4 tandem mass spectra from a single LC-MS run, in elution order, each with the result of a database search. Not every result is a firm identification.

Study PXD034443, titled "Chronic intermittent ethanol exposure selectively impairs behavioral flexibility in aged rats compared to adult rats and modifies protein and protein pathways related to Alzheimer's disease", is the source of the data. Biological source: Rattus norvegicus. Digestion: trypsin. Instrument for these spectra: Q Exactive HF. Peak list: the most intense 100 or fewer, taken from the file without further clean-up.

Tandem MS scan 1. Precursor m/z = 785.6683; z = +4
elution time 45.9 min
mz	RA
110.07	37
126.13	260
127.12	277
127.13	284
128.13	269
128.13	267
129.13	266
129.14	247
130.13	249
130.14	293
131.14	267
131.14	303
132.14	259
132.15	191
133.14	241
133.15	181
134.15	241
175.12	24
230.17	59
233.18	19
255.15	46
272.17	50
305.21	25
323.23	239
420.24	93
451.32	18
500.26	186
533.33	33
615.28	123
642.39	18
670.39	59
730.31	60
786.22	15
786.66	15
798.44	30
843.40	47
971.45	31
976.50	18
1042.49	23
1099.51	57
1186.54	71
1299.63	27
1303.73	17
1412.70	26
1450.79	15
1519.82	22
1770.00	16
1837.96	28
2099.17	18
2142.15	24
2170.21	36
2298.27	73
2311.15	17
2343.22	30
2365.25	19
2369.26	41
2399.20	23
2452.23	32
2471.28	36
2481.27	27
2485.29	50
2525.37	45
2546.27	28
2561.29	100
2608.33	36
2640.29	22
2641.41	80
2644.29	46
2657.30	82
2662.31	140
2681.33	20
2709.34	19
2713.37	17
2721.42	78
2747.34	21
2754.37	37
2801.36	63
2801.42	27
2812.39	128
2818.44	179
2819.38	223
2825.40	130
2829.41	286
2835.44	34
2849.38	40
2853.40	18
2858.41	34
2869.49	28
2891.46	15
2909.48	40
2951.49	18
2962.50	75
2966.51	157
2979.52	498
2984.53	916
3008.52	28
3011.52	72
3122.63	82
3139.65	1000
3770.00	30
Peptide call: unknown

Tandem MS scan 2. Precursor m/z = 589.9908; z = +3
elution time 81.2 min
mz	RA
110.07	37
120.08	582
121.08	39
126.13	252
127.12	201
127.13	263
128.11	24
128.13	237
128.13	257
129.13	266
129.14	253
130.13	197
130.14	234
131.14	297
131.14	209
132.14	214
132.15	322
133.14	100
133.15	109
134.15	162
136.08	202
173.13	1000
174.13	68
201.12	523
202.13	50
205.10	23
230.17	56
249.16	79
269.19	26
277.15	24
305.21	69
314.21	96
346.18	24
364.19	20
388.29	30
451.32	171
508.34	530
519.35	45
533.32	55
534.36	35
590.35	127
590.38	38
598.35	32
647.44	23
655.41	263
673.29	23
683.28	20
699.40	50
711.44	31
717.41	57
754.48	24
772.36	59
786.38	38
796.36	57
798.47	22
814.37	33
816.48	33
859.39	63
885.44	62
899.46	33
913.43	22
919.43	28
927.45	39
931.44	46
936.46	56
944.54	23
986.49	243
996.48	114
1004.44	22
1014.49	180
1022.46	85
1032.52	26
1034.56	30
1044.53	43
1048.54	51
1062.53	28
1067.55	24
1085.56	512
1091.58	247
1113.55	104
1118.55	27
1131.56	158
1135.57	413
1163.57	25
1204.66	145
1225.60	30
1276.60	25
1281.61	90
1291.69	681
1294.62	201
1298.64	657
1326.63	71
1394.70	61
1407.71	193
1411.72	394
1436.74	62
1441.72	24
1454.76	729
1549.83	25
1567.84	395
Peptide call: unknown

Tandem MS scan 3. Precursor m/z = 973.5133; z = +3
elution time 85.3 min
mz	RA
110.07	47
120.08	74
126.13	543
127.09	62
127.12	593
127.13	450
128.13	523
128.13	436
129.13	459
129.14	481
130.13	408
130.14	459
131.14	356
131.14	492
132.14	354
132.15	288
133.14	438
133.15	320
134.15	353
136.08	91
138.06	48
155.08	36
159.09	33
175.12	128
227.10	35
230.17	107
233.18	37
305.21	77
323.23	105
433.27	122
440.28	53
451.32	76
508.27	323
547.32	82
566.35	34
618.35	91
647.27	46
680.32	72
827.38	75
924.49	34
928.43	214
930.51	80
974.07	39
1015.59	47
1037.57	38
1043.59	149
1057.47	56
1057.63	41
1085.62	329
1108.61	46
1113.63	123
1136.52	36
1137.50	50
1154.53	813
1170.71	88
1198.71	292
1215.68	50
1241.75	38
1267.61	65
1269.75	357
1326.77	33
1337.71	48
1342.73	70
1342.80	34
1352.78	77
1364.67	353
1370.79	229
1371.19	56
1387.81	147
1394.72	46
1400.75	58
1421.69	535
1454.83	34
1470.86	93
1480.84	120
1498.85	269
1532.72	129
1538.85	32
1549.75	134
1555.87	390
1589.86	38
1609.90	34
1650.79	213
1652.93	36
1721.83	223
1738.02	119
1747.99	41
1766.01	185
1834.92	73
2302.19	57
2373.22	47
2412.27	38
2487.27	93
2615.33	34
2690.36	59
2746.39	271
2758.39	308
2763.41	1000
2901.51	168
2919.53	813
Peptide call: unknown

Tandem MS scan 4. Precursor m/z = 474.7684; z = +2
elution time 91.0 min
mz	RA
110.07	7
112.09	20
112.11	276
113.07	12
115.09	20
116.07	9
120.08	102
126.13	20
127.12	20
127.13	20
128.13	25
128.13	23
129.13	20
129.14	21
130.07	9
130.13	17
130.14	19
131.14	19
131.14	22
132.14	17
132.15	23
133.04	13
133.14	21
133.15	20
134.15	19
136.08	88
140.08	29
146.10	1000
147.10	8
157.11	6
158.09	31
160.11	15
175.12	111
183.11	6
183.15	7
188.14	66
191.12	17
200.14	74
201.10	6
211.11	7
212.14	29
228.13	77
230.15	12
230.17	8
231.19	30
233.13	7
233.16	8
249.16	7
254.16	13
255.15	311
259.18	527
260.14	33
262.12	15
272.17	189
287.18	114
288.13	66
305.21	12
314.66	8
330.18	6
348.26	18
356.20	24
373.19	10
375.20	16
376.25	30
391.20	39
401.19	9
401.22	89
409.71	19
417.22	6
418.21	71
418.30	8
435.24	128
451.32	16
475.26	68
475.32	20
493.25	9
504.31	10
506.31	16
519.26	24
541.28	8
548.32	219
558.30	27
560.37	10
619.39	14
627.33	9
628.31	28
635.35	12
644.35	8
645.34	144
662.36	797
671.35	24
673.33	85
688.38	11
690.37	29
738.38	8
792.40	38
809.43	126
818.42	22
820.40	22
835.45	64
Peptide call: no reliable match